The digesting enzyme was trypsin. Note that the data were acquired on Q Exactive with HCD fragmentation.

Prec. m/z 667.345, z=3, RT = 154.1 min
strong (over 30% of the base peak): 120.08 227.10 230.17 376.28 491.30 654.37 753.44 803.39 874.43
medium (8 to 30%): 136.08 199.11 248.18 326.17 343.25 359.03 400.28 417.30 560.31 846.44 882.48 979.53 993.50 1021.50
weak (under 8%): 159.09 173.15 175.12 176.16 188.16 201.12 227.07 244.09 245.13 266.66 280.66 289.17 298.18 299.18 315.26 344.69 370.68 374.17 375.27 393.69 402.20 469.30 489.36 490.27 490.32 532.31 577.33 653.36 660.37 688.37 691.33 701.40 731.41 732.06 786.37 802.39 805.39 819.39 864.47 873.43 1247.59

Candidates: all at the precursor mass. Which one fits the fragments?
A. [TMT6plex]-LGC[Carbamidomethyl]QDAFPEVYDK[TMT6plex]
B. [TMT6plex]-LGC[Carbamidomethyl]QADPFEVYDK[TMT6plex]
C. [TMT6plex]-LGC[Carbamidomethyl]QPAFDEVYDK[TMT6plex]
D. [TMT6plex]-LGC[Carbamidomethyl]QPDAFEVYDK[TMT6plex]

Option A.

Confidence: very strong
Ion assignments:
120.08,immonium F
136.08,immonium Y
199.11,PE-CO internal
227.10,PE internal
230.17,whole tag
244.09,QD internal
245.13,FP internal
315.26,a1
326.17,PEV internal
343.25,b1
374.17,FPE internal
376.28,y1
400.28,b2
490.27,y6²⁺
491.30,y2
532.31,a3
560.31,b3
654.37,y3
660.37,a4
688.37,b4
753.44,y4
786.37,b5-NH3
803.39,b5
846.44,a6
864.47,y5-H2O
874.43,b6
882.48,y5
979.53,y6
993.50,a7
1021.50,b7
1247.59,b9